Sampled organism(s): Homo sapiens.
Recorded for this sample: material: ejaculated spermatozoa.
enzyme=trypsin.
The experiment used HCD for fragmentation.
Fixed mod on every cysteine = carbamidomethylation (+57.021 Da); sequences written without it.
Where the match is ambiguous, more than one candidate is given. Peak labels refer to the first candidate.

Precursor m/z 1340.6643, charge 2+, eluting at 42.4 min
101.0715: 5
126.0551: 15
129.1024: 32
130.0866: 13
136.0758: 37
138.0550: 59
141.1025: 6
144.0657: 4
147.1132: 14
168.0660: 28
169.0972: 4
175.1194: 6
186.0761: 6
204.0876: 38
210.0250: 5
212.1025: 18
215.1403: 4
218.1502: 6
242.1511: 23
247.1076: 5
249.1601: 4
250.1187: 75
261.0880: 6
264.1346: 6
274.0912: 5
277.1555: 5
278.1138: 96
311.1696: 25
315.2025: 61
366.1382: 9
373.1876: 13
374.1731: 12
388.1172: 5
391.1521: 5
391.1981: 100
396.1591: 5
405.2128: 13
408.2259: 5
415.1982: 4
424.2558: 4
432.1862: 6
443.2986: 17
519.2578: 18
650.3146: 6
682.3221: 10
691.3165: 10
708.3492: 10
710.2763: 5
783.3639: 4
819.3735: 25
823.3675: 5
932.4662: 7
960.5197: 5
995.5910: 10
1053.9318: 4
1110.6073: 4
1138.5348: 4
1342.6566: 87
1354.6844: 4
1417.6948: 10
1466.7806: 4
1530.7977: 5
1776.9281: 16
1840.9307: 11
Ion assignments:
391.1981: b3
278.1138: b2
250.1187: a2
315.2025: y3
136.0758: immonium Y
129.1024: y1-H2O
311.1696: PNV internal
242.1511: LQ internal
212.1025: PN internal
519.2578: b4
443.2986: y4
147.1132: y1
405.2128: YLQ internal
130.0866: y1-NH3
373.1876: b3-H2O
374.1731: b3-NH3
682.3221: b5
1417.6948: y12
995.5910: y9-CH4SO
218.1502: y2
141.1025: PA-CO internal
261.0880: b2-NH3
960.5197: y8
277.1555: YL internal
1530.7977: y13
823.3675: b7-NH3
101.0715: immonium Q
1466.7806: y13-CH4SO
169.0972: PA internal
424.2558: PNVL internal
249.1601: YL-CO internal
Match: NYLQYGTPNVLNEDVQEM(+15.99)LKPAK (prob. 99%)
PTMs: oxidation on M18
Monoisotopic mass: 2679.3214 Da
Matched intensity: 61%
Observed mass: 2679.314 Da
Order not shown by the fragments: N1-Y2, G6-V10, N12-V15, Q16-L19